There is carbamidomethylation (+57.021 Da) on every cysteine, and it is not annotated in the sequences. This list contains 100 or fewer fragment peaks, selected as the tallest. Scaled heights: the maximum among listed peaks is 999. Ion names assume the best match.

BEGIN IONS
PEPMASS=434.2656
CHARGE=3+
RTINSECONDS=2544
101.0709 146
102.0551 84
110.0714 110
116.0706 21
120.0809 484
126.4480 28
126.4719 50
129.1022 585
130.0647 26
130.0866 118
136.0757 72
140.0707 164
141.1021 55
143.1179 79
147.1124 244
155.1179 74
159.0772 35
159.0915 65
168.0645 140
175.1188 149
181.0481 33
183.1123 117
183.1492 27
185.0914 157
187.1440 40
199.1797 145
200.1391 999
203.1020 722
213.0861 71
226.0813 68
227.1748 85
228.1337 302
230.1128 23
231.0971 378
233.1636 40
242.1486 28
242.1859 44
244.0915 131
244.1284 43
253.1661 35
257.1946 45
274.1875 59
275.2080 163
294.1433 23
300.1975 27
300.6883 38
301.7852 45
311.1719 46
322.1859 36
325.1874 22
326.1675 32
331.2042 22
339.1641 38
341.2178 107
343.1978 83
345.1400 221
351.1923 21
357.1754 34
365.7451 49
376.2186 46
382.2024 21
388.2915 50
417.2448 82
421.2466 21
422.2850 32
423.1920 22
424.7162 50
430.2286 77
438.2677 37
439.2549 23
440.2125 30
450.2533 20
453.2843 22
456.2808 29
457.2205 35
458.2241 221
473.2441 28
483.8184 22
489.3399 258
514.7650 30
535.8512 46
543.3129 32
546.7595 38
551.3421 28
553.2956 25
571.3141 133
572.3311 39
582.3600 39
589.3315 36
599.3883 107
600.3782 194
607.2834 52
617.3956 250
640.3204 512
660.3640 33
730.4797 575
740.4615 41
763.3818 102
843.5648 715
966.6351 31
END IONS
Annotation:
147.1124 → y1 +K
275.2080 → y2 +K
388.2915 → y3 +L
489.3399 → y4 +T
617.3956 → y5 +Q
730.4797 → y6 +L
365.7451 → y6^2
843.5648 → y7 +L
422.2850 → y7^2
535.8512 → y9^2 +NI
600.3782 → y10^2 +E
231.0971 → b2 +TE
345.1400 → b3 +N
458.2241 → b4 +I
571.3141 → b5 +L
129.1022 → y1-H2O
130.0866 → y1-NH3
257.1946 → y2-H2O
599.3883 → y5-H2O
300.1975 → y5-H2O^2
300.6883 → y5-NH3^2
213.0861 → b2-H2O
440.2125 → b4-H2O
553.2956 → b5-H2O
203.1020 → a2
430.2286 → a4
543.3129 → a5
199.1797 → internal IL-CO
200.1391 → internal NI-CO
226.0813 → internal EN-H2O
227.1748 → internal IL
228.1337 → internal NI
230.1128 → internal QT
242.1486 → internal LQ
242.1859 → internal LK
244.0915 → internal EN
325.1874 → internal LQT-H2O
339.1641 → internal ENI-H2O
341.2178 → internal NIL
343.1978 → internal LQT
357.1754 → internal ENI
456.2808 → internal LLQT
101.0709 → imm(Q)
102.0551 → imm(E)
What it could be:
1. TENILLQTLKK, probability 0.99
Mods: none | Chemical formula: C58H105N15O18 | Error: -0.9 ppm | Intensity explained: 68% | Cleavages seen: 10 of 10 | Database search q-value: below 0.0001 | Protein match: GrpE protein homolog (SMACR_06214, A0A8S8ZRF6) | Residues: 169-179 | Cleavage: one end was not made by the enzyme

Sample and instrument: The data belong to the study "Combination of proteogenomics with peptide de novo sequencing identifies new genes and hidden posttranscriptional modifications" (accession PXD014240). Sample organism: Sordaria macrospora. Cleavage enzyme: trypsin.